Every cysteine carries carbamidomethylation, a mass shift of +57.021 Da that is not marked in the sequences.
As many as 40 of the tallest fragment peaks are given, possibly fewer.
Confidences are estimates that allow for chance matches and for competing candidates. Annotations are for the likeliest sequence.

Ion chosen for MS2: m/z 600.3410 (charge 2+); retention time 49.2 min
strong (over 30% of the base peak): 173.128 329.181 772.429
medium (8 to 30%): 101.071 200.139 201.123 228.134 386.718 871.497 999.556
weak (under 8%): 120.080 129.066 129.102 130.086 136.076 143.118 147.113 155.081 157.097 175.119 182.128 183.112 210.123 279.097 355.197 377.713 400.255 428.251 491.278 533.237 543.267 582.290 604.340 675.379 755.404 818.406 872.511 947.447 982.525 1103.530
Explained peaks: {"175.119": "y_1", "604.340": "y_5", "675.379": "y_6", "772.429": "y_7", "386.718": "y_7++", "871.497": "y_8", "999.556": "y_9", "201.123": "b_2", "329.181": "b_3", "428.251": "b_4", "755.404": "y_7-NH3", "377.713": "y_7-H2O++", "982.525": "y_9-NH3", "491.278": "y_9-H2O++", "183.112": "b_2-H2O", "173.128": "a_2", "400.255": "a_4", "200.139": "int(VQ-CO)", "228.134": "int(VQ)", "101.071": "imm(Q)"}
Ranked matches:
1) TVQVPATNITR 99%
Modifications: none
Formula: C51H90N16O17
Precursor error: +0.4 ppm
Explained intensity: 84%
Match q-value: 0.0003
Source protein: Small ribosomal subunit protein uS8c (rps8, P06362)
Location: 23-33
Organism: Marchantia polymorpha
Order taken from the database: T1-V2, T7-T10

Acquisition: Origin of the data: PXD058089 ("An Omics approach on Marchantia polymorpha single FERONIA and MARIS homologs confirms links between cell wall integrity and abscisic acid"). Organism of origin: Marchantia polymorpha. Recorded for this sample: run type: fraction series; material: thallus with rhizoids; pooled conditions: Tak-1, Tak-2, Mpfer-1, Mpmri-1; extract: strong cation exchange fractionation; fraction: SCX fraction 5. The peptides come from proteins digested with trypsin. The instrument in this experiment was Q Exactive Plus; ions were fragmented by HCD.